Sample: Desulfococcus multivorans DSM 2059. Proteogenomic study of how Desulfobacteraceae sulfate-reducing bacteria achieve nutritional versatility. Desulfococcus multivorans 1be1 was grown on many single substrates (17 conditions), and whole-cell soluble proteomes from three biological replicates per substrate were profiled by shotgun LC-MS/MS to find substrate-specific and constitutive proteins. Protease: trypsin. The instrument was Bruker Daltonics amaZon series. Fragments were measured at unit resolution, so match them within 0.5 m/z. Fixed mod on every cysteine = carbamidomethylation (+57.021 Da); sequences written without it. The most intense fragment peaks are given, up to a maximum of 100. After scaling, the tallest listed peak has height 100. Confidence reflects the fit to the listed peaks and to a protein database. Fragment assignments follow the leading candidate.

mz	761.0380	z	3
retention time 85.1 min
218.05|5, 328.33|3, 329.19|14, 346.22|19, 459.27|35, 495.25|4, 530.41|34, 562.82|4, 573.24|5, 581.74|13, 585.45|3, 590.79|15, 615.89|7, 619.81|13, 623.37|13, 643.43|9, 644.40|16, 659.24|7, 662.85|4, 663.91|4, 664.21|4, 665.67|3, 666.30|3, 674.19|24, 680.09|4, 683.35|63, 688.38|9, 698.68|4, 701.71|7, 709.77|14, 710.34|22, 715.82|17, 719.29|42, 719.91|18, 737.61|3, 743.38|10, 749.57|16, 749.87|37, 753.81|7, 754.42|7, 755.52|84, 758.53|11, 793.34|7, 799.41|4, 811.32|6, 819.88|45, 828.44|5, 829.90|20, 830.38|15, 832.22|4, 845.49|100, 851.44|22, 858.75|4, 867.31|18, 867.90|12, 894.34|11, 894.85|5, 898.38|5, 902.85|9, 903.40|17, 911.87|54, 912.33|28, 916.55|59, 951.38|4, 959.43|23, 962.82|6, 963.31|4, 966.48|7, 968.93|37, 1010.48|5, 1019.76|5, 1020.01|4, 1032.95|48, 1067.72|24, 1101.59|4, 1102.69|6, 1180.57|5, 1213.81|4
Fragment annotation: 845.49 y8 | 683.35 b13++ | 916.55 y9 | 911.87 b18++ | 1032.95 b20++ | 819.88 b16++ | 719.29 b14++ | 968.93 b19++ | 459.27 y4 | 530.41 y5 | 959.43 b19-H2O++ | 851.44 b7 | 829.90 y17++ | 346.22 y3 | 715.82 y15++ | 590.79 b11++ | 709.77 b14-H2O++ | 329.19 y3-NH3 | 623.37 b5 | 581.74 b11-H2O++ | 867.90 b17-NH3++ or b17-H2O++ | 894.34 y18++ | 758.53 y7 | 902.85 b18-H2O++ | 643.43 y6 | 218.05 y2 | 1180.57 b11 | 828.44 y8-NH3 | 1101.59 y11 | 495.25 b4
Peptide call: IMIHQPMGGSQGQASDIAIQAK (secure, 99%)
Elemental formula: C96H161N29O31S2; Calculated mass: 2280.1355 Da; Error: -19.0 ppm; Share of listed intensity explained: 60%; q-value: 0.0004; From protein: ATP-dependent Clp protease proteolytic subunit (clpP, S7TFZ6); Protein positions: 120-141; Organism: Desulfococcus multivorans; Order not fixed by the main ion series: I1-H4, P6-M7, G8-Q11, G12-Q13, A21-K22